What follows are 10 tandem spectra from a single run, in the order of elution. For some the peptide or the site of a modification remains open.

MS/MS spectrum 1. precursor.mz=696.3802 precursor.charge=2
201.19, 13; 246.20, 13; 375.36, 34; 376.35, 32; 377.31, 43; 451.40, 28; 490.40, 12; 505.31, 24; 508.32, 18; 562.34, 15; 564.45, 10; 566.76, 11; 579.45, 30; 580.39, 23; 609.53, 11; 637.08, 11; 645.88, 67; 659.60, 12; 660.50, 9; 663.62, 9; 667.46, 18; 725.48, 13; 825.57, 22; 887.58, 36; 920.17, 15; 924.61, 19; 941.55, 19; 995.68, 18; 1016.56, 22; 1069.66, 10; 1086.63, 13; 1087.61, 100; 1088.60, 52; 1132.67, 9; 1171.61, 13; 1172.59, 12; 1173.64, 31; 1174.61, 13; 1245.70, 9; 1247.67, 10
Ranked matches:
  (+304.21)-AEGYSEK(+304.21) - very likely, 90%
Mods: an iTRAQ 8-plex tag on the N-terminus and an iTRAQ 8-plex tag on K7
Precursor mass error: -6.8 ppm
Intensity explained: 22%
Cleavages seen: 6 of 6
Peak annotations: y1 = 451.40, b2 = 505.31, b3 = 562.34, y2 = 580.39, y3 = 667.46, b4 = 725.48, y5 = 887.58, b6 = 941.55, y6 = 1016.56

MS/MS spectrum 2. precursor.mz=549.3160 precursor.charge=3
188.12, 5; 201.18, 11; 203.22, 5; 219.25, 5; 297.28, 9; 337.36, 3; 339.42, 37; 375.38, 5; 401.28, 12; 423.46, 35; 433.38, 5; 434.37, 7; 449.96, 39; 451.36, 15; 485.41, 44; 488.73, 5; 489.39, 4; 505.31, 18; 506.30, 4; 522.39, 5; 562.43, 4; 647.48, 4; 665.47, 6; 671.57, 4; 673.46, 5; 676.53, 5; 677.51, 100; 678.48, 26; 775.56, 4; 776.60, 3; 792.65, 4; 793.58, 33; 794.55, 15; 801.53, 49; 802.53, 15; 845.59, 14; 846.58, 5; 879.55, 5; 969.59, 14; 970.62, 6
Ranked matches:
  (+304.21)-EAPAQPAPEK(+304.21) - near certain, 99%
Mods: an iTRAQ 8-plex tag on the N-terminus and an iTRAQ 8-plex tag on K10
Precursor mass error: -2.1 ppm
Intensity explained: 75%
Cleavages seen: 6 of 9
Peak annotations: y3++ = 339.42, b5++ = 401.28, y5++ = 423.46, y1-H2O = 433.38, b6++ = 449.96, y1 = 451.36, b7++ = 485.41, b2 = 505.31, b2 isotope = 506.30, b4 = 673.46, y3 = 677.51, y3 isotope = 678.48, b5 = 801.53, b5 isotope = 802.53, y5 = 845.59, y5 isotope = 846.58, b7 = 969.59, b7 isotope = 970.62

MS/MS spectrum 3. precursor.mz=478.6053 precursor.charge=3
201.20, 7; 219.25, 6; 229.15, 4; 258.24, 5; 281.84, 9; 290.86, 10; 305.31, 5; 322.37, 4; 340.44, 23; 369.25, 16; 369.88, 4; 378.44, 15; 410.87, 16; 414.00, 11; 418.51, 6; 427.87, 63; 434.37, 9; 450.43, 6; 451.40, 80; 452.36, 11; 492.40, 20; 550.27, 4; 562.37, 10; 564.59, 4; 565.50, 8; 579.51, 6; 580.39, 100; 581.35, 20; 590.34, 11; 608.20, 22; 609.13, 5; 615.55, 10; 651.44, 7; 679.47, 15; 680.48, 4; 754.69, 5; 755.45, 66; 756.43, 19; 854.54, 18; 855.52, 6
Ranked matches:
  (+304.21)-ESSFVEK(+304.21) - near certain, 98%
Mods: an iTRAQ 8-plex tag on the N-terminus and an iTRAQ 8-plex tag on K7
Precursor mass error: -5.7 ppm
Intensity explained: 76%
Cleavages seen: 4 of 6
Peak annotations: y2++ = 290.86, y3++ = 340.44, b4-H2O++ = 369.25, b4++ = 378.44, y4++ = 414.00, b5++ = 427.87, b1 or y1-NH3 = 434.37, y1 = 451.40, y1 isotope = 452.36, y2-H2O = 562.37, y2 = 580.39, y2 isotope = 581.35, b3-H2O = 590.34, y3 = 679.47, y3 isotope = 680.48, b4 = 755.45, b4 isotope = 756.43, b5 = 854.54, b5 isotope = 855.52

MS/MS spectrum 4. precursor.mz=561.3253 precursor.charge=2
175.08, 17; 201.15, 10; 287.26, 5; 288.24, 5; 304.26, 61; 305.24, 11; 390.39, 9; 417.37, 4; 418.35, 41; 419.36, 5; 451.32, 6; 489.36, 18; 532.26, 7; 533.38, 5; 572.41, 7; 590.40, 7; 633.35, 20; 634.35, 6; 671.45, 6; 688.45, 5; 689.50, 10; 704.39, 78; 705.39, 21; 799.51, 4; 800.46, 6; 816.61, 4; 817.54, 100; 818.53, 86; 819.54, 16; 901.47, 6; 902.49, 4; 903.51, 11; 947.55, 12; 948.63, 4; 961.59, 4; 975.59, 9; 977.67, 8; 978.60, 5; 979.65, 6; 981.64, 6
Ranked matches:
  (+304.21)-LATVEER - very likely, 90%
Mods: an iTRAQ 8-plex tag on the N-terminus
Precursor mass error: -3.1 ppm
Intensity explained: 52%
Cleavages seen: 6 of 6
Peak annotations: y1 = 175.08, y2-NH3 = 287.26, y2 = 304.26, a1 = 390.39, b1 = 418.35, b1 isotope = 419.36, b2 = 489.36, y4 = 532.26, b3-H2O = 572.41, b3 = 590.40, y5 = 633.35, y5 isotope = 634.35, b4-H2O = 671.45, b4 = 689.50, y6 = 704.39, y6 isotope = 705.39, b5-H2O = 800.46, b6 = 947.55, b6 isotope = 948.63

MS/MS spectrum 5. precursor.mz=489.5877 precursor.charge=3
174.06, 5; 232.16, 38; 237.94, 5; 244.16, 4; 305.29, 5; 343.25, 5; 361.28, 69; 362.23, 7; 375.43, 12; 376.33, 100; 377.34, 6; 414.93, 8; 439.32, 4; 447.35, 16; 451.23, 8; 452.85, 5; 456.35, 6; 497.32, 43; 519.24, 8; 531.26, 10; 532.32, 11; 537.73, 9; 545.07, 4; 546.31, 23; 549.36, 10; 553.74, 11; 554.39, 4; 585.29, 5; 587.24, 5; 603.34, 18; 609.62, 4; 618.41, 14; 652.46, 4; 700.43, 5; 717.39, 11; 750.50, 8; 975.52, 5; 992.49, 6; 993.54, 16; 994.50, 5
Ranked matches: not identified

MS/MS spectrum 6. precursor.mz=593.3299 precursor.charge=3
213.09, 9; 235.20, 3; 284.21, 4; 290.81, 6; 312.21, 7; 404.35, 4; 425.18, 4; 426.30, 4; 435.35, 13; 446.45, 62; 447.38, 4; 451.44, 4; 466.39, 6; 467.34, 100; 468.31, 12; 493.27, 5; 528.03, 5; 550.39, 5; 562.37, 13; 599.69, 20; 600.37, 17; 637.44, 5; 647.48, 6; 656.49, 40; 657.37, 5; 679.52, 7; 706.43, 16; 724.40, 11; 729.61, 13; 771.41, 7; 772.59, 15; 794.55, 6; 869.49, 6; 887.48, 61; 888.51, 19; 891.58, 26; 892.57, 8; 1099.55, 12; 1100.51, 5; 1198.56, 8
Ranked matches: no peptide assigned

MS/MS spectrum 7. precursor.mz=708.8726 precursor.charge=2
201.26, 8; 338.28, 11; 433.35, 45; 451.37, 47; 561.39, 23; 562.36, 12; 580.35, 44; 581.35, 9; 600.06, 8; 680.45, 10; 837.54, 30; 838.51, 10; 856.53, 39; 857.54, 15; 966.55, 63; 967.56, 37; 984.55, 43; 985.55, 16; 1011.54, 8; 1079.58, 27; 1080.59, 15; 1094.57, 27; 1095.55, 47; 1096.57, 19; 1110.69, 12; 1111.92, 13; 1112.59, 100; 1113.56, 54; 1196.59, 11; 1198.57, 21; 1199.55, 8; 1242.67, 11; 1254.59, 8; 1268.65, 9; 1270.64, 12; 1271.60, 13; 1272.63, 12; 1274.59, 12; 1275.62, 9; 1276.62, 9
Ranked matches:
  (+304.21)-QQFEELYR - very likely, 90%
Mods: an iTRAQ 8-plex tag on the N-terminus
Precursor mass error: -3.2 ppm
Intensity explained: 52%
Cleavages seen: 6 of 7
Peak annotations: y2 = 338.28, b1 = 433.35, y3 = 451.37, b2 = 561.39, y4 = 580.35, y4 isotope = 581.35, a3 = 680.45, b4 = 837.54, y6 = 856.53, y6 isotope = 857.54, b5 = 966.55, b5 isotope = 967.56, y7 = 984.55, y7 isotope = 985.55, b6 = 1079.58, b6 isotope = 1080.59, b7 = 1242.67

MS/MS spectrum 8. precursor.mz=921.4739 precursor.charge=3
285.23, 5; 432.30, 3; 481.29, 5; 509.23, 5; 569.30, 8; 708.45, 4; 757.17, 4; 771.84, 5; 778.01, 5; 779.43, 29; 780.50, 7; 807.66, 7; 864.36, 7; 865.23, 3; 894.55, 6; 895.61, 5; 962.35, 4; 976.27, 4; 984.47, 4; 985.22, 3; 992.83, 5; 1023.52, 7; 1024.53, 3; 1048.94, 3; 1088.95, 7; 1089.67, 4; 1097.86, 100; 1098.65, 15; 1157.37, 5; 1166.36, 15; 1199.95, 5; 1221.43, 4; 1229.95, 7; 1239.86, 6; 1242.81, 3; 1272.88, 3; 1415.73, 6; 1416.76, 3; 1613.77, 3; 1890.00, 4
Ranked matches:
  (+304.21)-LPQPPEAENSTEQELEPSPPLR - toss-up, 60%
  none of these - toss-up, 40%
Peak annotations: y5++ = 285.23, y5 = 569.30, b15++ = 984.47, b16++ = 1048.94, b17++ = 1097.86, b8 = 1166.36

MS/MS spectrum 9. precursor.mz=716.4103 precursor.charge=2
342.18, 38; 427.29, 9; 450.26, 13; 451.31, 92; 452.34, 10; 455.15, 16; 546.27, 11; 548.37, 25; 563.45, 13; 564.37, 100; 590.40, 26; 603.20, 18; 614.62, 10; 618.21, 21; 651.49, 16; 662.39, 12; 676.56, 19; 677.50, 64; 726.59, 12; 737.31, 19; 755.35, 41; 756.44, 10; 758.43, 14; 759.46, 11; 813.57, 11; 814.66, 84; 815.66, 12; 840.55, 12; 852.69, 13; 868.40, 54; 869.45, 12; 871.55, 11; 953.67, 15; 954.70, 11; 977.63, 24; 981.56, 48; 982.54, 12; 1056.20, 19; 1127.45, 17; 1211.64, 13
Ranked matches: unknown

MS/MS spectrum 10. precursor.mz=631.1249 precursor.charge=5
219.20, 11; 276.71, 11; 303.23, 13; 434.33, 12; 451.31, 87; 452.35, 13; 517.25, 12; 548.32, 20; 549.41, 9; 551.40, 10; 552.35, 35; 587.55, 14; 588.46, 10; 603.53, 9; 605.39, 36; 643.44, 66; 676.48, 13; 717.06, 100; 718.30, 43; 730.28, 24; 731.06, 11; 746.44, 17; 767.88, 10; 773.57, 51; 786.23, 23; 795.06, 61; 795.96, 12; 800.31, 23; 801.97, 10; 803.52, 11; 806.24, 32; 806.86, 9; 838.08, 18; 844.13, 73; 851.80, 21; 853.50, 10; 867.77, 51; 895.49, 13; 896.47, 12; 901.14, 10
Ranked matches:
  (+304.21)-EAGLAHLC(+57.02)EFIEDC(+57.02)EHTVLATK(+304.21) - near certain, 99%
Mods: an iTRAQ 8-plex tag on the N-terminus, carbamidomethylation on C8, carbamidomethylation on C14 and an iTRAQ 8-plex tag on K22
Precursor mass error: -1.8 ppm
Intensity explained: 56%
Cleavages seen: 10 of 21
Peak annotations: y2++ = 276.71, b1 or y1-NH3 = 434.33, y1 = 451.31, y1 isotope = 452.35, y2 = 552.35, b9++ = 643.44, b10++ = 717.06, b5 = 746.44, b11++ = 773.57, b18+++ = 806.24, b12++ = 838.08, b19+++ = 844.13, b20+++ = 867.77, b13++ = 895.49

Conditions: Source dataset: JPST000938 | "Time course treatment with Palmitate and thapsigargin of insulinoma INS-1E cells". Species of origin: Rattus rattus. Experimental condition: material: INS-1E insulinoma cells; strain: INS-1E. Enzyme: trypsin. Acquired on LTQ Orbitrap Velos with CID. Expect fragment mass errors of up to 0.5 m/z.